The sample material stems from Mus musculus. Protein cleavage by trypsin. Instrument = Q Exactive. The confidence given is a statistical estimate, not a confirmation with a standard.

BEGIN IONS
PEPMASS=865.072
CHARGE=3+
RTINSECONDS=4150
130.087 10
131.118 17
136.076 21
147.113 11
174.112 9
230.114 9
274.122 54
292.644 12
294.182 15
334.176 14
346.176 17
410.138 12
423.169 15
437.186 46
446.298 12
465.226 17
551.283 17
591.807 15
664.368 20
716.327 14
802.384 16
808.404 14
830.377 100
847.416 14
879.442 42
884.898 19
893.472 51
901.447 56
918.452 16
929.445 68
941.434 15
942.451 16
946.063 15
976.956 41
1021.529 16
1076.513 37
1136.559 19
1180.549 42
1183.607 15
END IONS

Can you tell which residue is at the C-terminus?
The residue is lysine (K).

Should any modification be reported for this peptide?
Yes. Modification entry: oxidation on M13.

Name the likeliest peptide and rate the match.
RAGAEGSSNVFSM(+15.99)FDQTQIQEFK
Match confidence: 99%

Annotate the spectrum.
y1 = 147.113, y2 = 294.182, y4 = 551.283, y5 = 664.368, y7 = 893.472, y8 = 1021.529, y9 = 1136.559, b8 = 716.327, b9 = 830.377, b10 = 929.445, b10^2 = 465.226, b11 = 1076.513, y1-17 = 130.087, a9 = 802.384, a10 = 901.447, internal-QT = 230.114, internal-VFS = 334.176, internal-M(+15.99)FD = 410.138